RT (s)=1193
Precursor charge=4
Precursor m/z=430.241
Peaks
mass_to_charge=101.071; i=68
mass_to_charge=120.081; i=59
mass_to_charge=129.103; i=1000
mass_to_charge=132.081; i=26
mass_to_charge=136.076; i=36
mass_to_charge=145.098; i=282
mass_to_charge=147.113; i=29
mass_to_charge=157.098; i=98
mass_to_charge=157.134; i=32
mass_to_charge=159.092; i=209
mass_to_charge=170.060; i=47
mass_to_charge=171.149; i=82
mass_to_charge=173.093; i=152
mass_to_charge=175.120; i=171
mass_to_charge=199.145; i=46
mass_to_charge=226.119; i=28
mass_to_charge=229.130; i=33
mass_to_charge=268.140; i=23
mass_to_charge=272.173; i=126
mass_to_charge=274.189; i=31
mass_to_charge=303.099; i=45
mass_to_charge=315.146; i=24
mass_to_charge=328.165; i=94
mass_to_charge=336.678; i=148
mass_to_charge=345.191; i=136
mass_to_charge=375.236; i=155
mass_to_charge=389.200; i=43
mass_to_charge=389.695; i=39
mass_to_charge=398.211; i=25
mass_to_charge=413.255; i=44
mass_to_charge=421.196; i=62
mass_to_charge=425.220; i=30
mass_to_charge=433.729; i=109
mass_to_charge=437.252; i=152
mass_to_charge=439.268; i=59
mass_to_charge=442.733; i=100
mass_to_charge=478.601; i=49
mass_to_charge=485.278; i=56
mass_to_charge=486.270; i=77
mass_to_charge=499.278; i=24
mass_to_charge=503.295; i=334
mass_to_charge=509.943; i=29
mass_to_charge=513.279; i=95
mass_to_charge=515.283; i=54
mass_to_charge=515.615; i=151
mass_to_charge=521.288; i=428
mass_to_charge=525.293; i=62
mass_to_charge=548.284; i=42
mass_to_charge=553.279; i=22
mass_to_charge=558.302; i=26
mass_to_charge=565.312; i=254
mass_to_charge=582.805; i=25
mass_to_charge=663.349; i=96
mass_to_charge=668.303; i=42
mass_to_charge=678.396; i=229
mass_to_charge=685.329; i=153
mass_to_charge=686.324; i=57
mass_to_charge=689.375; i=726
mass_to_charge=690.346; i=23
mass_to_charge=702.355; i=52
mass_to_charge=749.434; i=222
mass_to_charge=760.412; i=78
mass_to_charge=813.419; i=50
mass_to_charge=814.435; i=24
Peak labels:
101.071	imm Q
129.103	a2
136.076	imm Y
157.098	b2
175.120	y1
274.189	y2
437.252	y3
439.268	y7^2+
478.601	y12^3+
513.279	int. QRLD
515.283	b14^3+
521.288	y13^3+
525.293	y9^2+
548.284	y4-NH3
565.312	y4
582.805	y10^2+
678.396	y5
749.434	y6
Peptide call: GVQRLDGDKALQYVR
Match probability: 0.99
Modified residues: none
Elemental formula: C74H124N24O23
Calculated monoisotopic mass: 1716.9271 Da
Bond coverage: 11 of 14
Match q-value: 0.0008
Source protein: Transcriptional attenuator, LytR family (SAMN02745219_02173, A0A1M6I0U6)
Position in protein: 156-170
Residues whose order the peaks leave open: G1-V2, R4-L5, G7-D8
Looks chimeric with: TAWQSLR (2+, m/z 431.23): b2 173.093, y3 375.236, y4 503.295, y5 689.375, y6 760.412

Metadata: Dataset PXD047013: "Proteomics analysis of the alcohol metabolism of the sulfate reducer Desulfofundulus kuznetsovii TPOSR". Sample source (organism): Desulfofundulus sp. TPOSR. Sample details: strain: TPOSR (DSM 110707); genome: GCF_011393055.1; material: cells; treatment: lactate (20 mM) as electron donor; time: mid-exponential phase. Enzyme used for proteolysis: trypsin. The mass spectrometer used was Orbitrap Exploris 480, with HCD as the fragmentation method.